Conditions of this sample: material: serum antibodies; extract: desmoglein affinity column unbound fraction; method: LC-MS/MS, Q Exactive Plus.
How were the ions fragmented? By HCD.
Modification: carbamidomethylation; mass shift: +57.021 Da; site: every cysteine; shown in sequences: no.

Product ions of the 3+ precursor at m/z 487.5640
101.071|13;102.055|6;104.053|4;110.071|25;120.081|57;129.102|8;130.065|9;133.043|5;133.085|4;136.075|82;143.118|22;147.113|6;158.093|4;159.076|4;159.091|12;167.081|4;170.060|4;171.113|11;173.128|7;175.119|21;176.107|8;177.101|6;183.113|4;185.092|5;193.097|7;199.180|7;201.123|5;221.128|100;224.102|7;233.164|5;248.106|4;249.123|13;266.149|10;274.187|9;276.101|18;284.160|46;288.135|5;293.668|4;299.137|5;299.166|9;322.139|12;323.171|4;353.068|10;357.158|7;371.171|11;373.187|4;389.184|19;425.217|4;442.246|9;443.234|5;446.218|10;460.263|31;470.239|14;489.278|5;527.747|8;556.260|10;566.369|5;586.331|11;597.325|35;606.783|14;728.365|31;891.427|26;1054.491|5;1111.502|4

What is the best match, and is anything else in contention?
1) TFTGYYMHWVR [99%]

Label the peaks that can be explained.
175.119 is y1 +R, 274.187 is y2 +V, 460.263 is y3 +W, 597.325 is y4 +H, 299.166 is y4++, 728.365 is y5 +M, 891.427 is y6 +Y, 446.218 is y6++, 1054.491 is y7 +Y, 527.747 is y7++, 556.260 is y8++ +G, 606.783 is y9++ +T, 249.123 is b2 +TF, 158.093 is y1-NH3, 389.184 is b4-H2O, 221.128 is a2, 159.076 is internal TG, 322.139 is internal TGY, 104.053 is imm(M), 110.071 is imm(H), 120.081 is imm(F), 136.075 is imm(Y), 159.091 is imm(W)